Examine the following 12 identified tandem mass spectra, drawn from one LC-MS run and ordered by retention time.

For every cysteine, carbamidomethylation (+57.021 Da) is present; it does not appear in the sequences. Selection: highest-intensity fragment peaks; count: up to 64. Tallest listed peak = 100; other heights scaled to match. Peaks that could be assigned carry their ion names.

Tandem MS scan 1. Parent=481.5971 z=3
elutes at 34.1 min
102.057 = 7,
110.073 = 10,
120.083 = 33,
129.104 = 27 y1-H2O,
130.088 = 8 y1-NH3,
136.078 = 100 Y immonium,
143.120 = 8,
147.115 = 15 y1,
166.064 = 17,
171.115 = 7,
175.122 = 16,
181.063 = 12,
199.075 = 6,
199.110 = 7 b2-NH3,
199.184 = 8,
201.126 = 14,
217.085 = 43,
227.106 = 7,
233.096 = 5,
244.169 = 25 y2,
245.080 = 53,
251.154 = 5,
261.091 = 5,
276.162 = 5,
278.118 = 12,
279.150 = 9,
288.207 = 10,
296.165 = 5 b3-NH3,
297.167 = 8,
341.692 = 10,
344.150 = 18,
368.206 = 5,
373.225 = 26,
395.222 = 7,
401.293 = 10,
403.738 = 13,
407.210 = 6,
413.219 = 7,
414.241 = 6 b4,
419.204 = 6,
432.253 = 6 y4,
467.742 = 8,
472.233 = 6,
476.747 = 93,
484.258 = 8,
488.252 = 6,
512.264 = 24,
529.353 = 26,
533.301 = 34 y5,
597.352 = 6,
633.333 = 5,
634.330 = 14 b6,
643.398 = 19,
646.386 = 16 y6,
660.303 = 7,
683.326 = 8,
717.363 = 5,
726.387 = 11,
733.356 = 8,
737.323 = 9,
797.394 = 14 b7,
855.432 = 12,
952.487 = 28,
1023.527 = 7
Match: KSPTYGYITSTPK
Match probability: 99%
Could also be: none in contention
Elemental formula: C66H103N15O21
Monoisotopic mass: 1441.7453 Da
Precursor mass error: +16.7 ppm
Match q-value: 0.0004
Order not fixed by the main ion series: K1-T4, Y5-G6, S10-T11

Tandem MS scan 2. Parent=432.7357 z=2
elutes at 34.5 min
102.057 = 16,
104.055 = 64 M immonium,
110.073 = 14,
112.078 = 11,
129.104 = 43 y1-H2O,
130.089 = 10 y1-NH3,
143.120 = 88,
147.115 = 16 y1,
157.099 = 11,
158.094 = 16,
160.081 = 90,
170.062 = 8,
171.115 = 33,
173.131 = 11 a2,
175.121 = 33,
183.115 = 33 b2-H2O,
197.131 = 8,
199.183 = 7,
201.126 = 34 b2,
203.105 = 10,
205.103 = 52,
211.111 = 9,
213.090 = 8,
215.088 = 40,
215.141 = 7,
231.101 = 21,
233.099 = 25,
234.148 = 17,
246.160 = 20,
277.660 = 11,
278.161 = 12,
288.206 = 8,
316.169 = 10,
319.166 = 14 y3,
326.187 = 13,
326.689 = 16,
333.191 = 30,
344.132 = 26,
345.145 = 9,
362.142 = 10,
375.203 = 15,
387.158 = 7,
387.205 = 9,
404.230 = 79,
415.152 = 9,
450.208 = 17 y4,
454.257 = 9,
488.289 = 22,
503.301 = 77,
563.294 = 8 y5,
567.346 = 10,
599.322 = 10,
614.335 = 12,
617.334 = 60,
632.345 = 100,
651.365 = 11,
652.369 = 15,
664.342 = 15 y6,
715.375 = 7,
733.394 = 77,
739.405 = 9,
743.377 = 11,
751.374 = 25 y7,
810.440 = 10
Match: ISTLMGDK
Match probability: 99%
Could also be: none in contention
Elemental formula: C36H65N9O13S
Monoisotopic mass: 863.4423 Da
Precursor mass error: +16.9 ppm
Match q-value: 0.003
Species: Brochothrix thermosphacta
Order not fixed by the main ion series: G6-D7

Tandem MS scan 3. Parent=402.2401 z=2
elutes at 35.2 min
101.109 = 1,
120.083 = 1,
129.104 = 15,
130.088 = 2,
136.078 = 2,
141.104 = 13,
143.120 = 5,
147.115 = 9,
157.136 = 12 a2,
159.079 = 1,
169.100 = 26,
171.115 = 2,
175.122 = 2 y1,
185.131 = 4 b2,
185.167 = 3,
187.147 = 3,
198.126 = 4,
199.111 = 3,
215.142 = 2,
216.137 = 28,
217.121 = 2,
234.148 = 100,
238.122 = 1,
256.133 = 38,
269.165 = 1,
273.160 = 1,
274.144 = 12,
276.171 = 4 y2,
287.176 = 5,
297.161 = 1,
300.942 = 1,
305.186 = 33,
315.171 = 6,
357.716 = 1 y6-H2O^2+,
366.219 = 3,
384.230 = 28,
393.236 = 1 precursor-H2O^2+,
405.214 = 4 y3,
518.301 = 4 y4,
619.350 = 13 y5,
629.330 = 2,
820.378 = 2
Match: ALTLETR
Match probability: 90%
Could also be: none in contention
Elemental formula: C34H62N10O12
Monoisotopic mass: 802.4549 Da
Precursor mass error: +13.4 ppm
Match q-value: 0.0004
Order not fixed by the main ion series: A1-L2

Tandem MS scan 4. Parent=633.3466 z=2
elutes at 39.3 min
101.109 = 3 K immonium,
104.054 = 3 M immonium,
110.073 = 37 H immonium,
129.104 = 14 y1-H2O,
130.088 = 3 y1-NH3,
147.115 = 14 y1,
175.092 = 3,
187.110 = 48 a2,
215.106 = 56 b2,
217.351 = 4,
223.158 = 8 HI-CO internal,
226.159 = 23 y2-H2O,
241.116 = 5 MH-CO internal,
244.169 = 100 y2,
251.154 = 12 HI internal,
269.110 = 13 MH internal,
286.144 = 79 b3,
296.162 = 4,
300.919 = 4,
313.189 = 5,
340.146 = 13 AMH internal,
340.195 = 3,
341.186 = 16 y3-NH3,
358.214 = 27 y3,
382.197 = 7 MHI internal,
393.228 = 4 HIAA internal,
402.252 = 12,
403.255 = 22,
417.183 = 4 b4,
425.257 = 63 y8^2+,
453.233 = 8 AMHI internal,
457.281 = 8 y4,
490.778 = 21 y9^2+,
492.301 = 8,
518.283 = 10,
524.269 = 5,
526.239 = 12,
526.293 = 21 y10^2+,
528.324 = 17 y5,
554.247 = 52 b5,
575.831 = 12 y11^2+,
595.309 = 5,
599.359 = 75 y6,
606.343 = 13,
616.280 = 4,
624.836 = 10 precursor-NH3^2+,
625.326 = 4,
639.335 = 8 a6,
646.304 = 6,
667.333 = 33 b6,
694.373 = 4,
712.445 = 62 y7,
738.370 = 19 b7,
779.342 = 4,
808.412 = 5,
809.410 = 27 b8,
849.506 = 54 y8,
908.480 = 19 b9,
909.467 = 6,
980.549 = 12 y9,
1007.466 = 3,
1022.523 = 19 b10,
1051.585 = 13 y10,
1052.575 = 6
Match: DVAMHIAAVNPK
Match probability: 99%
Could also be: none in contention
Elemental formula: C55H92N16O16S
Monoisotopic mass: 1264.6598 Da
Precursor mass error: +14.9 ppm
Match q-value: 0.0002
Species: Brochothrix thermosphacta
Order not fixed by the main ion series: none

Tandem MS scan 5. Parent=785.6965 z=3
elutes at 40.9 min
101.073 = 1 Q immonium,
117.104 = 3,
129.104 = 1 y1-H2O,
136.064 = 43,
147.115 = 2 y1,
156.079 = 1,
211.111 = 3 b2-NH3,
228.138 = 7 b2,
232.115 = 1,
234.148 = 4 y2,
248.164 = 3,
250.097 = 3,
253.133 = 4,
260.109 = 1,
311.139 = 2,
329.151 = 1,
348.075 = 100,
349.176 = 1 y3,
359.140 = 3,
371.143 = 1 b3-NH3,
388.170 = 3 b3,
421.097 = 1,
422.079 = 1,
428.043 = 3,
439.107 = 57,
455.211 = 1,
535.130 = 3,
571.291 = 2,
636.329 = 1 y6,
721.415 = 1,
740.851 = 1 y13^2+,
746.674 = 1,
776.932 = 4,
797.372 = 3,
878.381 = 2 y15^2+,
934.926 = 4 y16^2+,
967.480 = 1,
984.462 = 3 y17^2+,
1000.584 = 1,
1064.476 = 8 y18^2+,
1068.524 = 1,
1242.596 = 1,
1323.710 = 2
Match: VQCVLCDSREEIDDSSIDSK
Match probability: 90%
Could also be: none in contention
Elemental formula: C93H155N27O40S2
Monoisotopic mass: 2354.0366 Da
Precursor mass error: +13.2 ppm
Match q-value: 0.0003
Species: Brochothrix thermosphacta
Order not fixed by the main ion series: V1-Q2, C6-D7, S8-D14, S15-I17

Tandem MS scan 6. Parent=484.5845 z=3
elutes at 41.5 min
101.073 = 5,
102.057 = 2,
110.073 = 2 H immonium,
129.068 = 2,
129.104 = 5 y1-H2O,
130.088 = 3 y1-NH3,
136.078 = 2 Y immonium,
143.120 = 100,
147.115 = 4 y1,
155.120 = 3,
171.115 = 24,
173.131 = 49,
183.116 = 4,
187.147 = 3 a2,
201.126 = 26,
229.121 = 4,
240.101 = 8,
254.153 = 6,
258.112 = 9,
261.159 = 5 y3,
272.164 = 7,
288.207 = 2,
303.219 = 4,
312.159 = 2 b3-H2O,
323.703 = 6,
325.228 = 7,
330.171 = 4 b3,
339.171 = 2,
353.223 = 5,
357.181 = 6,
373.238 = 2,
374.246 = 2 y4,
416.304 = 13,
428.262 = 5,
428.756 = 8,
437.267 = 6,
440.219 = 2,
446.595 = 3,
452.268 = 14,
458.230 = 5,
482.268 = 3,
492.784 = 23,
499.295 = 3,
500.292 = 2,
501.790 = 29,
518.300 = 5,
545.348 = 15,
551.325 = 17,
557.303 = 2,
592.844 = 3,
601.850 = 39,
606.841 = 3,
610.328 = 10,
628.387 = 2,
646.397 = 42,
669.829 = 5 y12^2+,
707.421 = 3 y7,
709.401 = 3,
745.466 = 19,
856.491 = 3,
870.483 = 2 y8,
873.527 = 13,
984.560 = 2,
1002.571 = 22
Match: ITDDHYGLYIGGK
Match probability: 90%
Could also be: none in contention
Elemental formula: C66H98N16O21
Monoisotopic mass: 1450.7092 Da
Precursor mass error: +15.4 ppm
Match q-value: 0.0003
Species: Brochothrix thermosphacta
Order not fixed by the main ion series: T2-D3, D4-H5, G7-Y9

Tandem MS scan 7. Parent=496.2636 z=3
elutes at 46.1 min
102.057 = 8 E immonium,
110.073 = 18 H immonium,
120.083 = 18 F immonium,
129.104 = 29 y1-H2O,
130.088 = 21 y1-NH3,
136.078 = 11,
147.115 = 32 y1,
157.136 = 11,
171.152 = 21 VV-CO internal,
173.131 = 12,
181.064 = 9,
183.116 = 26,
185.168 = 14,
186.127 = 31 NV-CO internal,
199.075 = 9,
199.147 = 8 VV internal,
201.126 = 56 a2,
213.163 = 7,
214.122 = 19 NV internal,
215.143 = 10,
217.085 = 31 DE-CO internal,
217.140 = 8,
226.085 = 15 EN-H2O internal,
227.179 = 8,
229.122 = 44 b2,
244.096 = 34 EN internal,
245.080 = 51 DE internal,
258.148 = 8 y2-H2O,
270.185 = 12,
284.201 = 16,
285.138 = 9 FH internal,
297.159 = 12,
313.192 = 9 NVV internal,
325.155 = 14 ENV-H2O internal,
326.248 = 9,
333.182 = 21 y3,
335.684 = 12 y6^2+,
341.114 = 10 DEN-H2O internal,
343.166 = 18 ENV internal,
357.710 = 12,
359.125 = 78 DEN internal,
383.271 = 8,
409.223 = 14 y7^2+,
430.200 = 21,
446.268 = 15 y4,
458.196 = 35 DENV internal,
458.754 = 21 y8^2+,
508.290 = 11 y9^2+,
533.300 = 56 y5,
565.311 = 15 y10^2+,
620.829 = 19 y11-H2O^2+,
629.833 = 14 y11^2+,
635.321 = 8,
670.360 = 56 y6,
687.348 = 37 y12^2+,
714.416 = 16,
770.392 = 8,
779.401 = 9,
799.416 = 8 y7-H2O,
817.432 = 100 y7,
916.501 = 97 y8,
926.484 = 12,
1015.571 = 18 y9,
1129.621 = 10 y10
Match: IDENVVFHSLGEK
Match probability: 99%
Could also be: none in contention
Elemental formula: C66H103N17O22
Monoisotopic mass: 1485.7464 Da
Precursor mass error: +15.2 ppm
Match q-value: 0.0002
Order not fixed by the main ion series: G11-E12

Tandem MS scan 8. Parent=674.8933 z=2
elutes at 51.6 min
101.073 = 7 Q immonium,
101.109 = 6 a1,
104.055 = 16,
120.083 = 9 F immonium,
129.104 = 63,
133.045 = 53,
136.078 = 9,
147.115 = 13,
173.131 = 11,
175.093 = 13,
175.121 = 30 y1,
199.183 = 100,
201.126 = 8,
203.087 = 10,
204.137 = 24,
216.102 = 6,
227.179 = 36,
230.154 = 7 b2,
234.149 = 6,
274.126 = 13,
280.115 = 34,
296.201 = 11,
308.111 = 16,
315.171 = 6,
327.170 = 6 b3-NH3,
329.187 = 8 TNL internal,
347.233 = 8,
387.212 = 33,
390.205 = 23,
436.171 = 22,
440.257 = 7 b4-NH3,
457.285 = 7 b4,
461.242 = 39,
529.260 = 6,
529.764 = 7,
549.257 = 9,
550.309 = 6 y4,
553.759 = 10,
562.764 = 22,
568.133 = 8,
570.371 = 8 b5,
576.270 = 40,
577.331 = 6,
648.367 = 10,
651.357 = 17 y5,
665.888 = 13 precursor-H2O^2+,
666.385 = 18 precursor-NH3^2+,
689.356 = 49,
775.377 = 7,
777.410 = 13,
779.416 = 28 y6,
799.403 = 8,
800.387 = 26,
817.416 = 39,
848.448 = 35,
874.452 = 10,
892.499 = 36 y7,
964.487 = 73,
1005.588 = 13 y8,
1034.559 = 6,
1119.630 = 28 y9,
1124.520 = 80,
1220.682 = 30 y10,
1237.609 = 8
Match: KTNLLQTFIDR
Match probability: 99%
Could also be: none in contention
Elemental formula: C60H101N17O18
Monoisotopic mass: 1347.7510 Da
Precursor mass error: +15.6 ppm
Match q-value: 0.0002
Order not fixed by the main ion series: F8-D10
Apparently also in the isolation window: LLCFQLDAGEGK, charge 2, m/z 675.85; its peaks: 147.115 y1, 204.137 y2, 227.179 b2, 387.212 b3, 390.205 y4, 461.242 y5, 576.270 y6, 689.356 y7, 817.416 y8, 964.487 y9, 1124.520 y10, 1237.609 y11

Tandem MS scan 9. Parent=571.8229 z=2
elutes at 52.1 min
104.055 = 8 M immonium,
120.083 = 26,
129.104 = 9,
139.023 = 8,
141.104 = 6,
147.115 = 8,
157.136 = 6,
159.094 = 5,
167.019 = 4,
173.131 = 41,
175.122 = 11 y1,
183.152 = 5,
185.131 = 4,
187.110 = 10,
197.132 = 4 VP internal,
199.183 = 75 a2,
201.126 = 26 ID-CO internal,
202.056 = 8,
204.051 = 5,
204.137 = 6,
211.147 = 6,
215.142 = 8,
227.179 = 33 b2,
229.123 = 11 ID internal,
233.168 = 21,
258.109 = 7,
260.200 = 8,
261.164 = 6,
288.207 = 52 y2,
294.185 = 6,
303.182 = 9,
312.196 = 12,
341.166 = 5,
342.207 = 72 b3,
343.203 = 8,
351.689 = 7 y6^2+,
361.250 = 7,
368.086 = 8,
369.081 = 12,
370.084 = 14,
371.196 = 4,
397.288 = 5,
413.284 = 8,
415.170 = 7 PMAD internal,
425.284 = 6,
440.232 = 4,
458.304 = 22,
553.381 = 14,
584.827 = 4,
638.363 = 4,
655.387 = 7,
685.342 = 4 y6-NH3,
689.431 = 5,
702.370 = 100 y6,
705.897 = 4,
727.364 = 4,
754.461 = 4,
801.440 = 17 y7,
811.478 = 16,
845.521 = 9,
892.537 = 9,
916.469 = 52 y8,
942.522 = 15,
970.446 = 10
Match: LIDVPMADIR
Match probability: 99%
Could also be: none in contention
Elemental formula: C50H87N13O15S
Monoisotopic mass: 1141.6165 Da
Precursor mass error: +12.9 ppm
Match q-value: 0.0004
Order not fixed by the main ion series: P5-D8

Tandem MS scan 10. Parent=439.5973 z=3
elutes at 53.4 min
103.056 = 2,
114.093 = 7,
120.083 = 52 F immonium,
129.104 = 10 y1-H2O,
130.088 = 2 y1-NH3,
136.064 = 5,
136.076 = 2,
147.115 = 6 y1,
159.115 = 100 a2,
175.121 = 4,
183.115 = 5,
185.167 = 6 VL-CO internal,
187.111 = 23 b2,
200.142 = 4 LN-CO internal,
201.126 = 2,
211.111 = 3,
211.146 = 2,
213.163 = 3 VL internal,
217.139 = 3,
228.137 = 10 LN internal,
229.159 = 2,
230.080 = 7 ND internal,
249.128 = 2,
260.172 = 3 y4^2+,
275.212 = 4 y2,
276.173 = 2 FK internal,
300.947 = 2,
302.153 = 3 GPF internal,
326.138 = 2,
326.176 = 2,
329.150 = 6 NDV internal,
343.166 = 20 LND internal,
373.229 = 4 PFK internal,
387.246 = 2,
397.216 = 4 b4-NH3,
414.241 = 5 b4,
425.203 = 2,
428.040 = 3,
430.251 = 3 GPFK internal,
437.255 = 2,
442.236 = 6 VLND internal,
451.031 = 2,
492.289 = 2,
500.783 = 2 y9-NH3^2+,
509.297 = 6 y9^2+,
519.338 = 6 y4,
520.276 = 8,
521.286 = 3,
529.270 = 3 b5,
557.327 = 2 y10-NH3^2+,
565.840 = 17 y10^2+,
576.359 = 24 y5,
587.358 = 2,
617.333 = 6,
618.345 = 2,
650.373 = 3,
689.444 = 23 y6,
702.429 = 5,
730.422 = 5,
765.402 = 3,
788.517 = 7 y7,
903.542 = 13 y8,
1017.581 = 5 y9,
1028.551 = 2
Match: SVLNDVLGPFKK
Match probability: 99%
Could also be: none in contention
Elemental formula: C61H101N15O17
Monoisotopic mass: 1315.7500 Da
Precursor mass error: +15.2 ppm
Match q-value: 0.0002
Order not fixed by the main ion series: S1-V2, P9-F10

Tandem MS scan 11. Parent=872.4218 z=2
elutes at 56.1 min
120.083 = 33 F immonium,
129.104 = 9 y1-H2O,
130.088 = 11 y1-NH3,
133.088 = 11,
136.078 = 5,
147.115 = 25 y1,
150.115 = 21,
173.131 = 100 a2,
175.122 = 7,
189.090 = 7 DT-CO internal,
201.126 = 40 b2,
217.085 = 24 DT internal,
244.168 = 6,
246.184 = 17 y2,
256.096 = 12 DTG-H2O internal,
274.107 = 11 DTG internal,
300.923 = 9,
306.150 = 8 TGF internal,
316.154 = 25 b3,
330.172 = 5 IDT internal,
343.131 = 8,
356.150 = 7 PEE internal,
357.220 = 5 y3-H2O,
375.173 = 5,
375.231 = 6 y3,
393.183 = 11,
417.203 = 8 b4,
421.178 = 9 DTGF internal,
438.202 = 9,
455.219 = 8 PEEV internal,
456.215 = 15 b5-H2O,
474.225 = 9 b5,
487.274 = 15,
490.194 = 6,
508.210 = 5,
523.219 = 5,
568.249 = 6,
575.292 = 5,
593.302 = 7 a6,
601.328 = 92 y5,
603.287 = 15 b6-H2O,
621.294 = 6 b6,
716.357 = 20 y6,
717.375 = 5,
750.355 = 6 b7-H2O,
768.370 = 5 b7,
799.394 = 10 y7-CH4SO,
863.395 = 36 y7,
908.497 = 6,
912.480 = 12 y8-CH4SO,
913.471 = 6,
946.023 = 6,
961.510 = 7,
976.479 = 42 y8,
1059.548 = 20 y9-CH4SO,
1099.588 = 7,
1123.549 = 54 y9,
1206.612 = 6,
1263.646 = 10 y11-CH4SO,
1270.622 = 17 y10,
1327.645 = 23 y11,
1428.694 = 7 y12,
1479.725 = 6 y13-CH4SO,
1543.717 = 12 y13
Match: SIDTGFFLM[+15.9949]DPEEVK
Match probability: 99%
Could also be: none in contention
Elemental formula: C78H118N16O27S
Monoisotopic mass: 1742.8073 Da
Precursor mass error: +12.5 ppm
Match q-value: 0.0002
Species: Brochothrix thermosphacta
Order not fixed by the main ion series: S1-I2, P11-E12

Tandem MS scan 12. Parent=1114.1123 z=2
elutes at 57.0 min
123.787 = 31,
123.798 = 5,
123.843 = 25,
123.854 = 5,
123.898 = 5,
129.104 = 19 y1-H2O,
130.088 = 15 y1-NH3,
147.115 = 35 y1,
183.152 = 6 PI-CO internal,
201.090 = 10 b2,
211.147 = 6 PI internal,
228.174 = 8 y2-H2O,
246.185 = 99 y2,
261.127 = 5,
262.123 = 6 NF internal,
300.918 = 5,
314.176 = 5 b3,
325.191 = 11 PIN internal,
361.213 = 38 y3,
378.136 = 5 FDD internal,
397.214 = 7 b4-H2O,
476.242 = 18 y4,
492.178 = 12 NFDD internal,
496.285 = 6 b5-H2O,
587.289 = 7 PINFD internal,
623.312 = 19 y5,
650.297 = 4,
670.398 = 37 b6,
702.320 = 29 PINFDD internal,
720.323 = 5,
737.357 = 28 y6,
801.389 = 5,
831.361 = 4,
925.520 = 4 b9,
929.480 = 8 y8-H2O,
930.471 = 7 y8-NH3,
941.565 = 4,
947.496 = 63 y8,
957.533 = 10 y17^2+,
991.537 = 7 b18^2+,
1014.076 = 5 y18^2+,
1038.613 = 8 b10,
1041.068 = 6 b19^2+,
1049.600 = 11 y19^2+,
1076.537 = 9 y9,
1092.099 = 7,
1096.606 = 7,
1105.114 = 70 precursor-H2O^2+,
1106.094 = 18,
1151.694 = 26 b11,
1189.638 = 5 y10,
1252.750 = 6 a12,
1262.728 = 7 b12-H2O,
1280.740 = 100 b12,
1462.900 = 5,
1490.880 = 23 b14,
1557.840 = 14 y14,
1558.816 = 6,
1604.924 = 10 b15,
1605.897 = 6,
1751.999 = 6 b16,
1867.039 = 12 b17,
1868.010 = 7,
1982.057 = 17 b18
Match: EAITVRPGTLLEPINFDDVK
Match probability: 90%
Could also be: none in contention
Elemental formula: C100H163N25O32
Monoisotopic mass: 2226.1896 Da
Precursor mass error: +9.2 ppm
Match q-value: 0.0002
Order not fixed by the main ion series: T4-R6, P7-T9, P13-I14

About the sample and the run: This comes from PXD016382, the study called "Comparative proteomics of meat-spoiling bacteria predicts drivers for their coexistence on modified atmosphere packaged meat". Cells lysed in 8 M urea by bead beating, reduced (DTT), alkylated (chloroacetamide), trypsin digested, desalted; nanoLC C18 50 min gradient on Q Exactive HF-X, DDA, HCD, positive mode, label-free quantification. enzyme=trypsin. Instrument used: Q Exactive HF-X. Fragmentation used: HCD.